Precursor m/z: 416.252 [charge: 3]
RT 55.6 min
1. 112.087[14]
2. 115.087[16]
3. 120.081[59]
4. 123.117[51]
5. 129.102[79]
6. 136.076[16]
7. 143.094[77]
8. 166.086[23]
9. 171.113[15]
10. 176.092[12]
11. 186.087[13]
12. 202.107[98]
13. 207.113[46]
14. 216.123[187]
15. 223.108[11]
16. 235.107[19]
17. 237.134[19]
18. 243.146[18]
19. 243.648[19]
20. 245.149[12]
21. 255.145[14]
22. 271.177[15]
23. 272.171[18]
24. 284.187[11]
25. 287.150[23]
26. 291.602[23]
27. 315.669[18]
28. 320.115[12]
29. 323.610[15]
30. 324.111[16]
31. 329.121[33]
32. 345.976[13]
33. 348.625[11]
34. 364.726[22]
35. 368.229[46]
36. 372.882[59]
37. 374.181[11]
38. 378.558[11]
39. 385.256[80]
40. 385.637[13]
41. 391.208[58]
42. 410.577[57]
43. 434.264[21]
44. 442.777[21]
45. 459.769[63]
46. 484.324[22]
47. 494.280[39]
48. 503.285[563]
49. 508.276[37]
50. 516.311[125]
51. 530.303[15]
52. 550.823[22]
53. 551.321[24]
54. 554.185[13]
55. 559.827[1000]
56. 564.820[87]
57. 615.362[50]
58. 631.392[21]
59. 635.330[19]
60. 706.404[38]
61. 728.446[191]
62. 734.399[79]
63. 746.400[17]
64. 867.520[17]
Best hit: KSFRPFVPRL - 99%
PTMs: none
Molecular formula: C60H95N17O12
Explained intensity: 49%
From protein: Lipopolysaccharide-binding protein (LBP, P18428)
Location: 319-328
Taxon: Homo sapiens
Order taken from the database: P8-L10
Annotated peaks: 385.256 = y3 | 484.324 = y4 | 631.392 = y5 | 728.446 = y6 | 364.726 = y6 2+ | 442.777 = y7 2+ | 516.311 = y8 2+ | 559.827 = y9 2+ | 271.177 = y2-NH3 | 368.229 = y3-NH3 | 867.520 = y7-NH3 | 434.264 = y7-NH3 2+ | 550.823 = y9-H2O 2+ | 746.400 = b6-NH3 | 410.577 = p-NH3 3+ | 207.113 = internal SF-CO | 235.107 = internal SF | 391.208 = internal SFR | 112.087 = imm. R-NH3 | 120.081 = imm. F | 551.321 = y9-H2O 2+ M+1

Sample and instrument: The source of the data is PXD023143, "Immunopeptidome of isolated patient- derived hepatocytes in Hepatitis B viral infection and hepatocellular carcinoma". Taxon: Homo sapiens. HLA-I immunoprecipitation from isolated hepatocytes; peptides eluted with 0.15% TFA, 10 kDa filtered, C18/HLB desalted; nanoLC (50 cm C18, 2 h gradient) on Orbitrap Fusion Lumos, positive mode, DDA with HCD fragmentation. Experimental condition: extract: HLA-I bound peptides (immunoprecipitation). No digest: the peptides were measured without adding a protease. Instrument and fragmentation method: Orbitrap Fusion Lumos, HCD.